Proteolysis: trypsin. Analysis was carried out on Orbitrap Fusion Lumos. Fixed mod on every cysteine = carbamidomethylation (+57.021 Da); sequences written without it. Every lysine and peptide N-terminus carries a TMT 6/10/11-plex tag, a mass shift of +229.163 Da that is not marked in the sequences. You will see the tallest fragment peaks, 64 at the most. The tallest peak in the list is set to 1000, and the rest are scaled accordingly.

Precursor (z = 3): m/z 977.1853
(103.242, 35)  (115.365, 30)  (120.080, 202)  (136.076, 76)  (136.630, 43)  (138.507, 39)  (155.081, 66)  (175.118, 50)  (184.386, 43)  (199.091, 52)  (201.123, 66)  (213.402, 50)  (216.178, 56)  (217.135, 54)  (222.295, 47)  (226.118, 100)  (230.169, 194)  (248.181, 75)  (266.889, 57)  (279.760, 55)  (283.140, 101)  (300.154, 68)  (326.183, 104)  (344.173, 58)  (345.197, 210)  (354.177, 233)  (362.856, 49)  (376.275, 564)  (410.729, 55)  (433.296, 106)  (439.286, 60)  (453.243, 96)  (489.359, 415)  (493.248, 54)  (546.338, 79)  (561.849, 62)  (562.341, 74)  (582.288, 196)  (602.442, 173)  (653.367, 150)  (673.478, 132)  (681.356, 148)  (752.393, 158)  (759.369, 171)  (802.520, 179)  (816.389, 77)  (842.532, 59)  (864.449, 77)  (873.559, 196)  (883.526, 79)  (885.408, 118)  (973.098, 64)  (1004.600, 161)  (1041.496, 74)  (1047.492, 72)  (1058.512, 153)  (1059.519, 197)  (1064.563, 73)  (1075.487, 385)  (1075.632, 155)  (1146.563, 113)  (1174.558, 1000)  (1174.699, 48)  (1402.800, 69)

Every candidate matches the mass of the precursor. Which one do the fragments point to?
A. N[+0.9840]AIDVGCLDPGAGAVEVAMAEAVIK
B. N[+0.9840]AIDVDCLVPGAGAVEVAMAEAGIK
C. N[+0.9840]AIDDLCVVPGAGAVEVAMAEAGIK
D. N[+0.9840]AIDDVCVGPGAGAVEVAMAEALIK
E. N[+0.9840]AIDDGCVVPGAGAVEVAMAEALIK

Selected: E, N[+0.9840]AIDDGCVVPGAGAVEVAMAEALIK. Count the b and y ions that match: 3 for A, 3 for B, 4 for C, 13 for D and 15 for E.

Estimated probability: 0.99
Fragment annotation: 1174.558 (b9); 376.275 (y1); 489.359 (y2); 1075.487 (b8); 354.177 (int. PGAGA); 345.197 (b1); 873.559 (y6); 230.169 (whole tag); 802.520 (y5); 602.442 (y3); 759.369 (b5); 1004.600 (y7); 1075.632 (y8); 673.478 (y4); 1146.563 (a9); 283.140 (int. PGAG); 226.118 (int. PGA); 453.243 (int. PGAGAV); 816.389 (b6); 1047.492 (a8); 1402.800 (y11); 300.154 (int. AID); 155.081 (int. PG); 1174.699 (y9)